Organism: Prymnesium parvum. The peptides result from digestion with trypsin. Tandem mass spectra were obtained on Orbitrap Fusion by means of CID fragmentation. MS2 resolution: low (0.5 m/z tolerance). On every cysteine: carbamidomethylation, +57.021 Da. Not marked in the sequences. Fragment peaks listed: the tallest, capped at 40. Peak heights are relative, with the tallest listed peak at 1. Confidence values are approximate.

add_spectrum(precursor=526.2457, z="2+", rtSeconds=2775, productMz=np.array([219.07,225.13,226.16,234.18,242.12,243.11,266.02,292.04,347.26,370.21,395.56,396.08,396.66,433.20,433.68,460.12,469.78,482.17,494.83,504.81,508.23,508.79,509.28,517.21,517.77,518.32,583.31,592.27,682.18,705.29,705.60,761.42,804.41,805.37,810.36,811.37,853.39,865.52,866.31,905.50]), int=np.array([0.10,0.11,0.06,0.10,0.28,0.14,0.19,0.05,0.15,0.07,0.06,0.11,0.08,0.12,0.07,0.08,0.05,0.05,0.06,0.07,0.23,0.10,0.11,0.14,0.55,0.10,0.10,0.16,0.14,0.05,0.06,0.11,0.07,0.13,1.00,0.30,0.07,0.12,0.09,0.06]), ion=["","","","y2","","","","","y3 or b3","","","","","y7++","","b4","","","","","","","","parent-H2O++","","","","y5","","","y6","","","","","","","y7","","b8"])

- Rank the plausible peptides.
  {"GECINMISK": "confident"}

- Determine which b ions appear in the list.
  b4 and b8.